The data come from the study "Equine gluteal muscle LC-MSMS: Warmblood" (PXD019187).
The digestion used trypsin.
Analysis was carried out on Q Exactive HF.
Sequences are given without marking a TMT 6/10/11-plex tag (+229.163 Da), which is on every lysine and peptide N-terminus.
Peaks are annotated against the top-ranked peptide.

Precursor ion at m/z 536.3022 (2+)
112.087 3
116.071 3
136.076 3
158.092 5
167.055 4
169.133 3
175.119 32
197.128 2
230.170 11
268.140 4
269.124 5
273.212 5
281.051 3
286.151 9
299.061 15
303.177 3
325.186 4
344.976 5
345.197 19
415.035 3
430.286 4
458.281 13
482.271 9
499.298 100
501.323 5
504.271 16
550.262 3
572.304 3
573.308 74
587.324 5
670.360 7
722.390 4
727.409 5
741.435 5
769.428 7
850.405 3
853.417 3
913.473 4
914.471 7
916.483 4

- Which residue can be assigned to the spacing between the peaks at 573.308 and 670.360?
  The residue mass of proline (P) is 97.053, which matches the gap of 97.052.

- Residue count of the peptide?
  It has 7 residues.

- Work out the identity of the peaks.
  immonium R-NH3	112.087
y1-NH3	158.092
int PV-CO	169.133
y1	175.119
int PV	197.128
whole tag	230.170
y2-NH3	286.151
y2	303.177
int PVQ	325.186
b1	345.197
a2	430.286
b2	458.281
y4-NH3	482.271
y4	499.298
b3	573.308
b4	670.360
y6	727.409
a5	741.435
b5	769.428

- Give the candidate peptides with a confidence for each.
  DIDPVQR, 0.99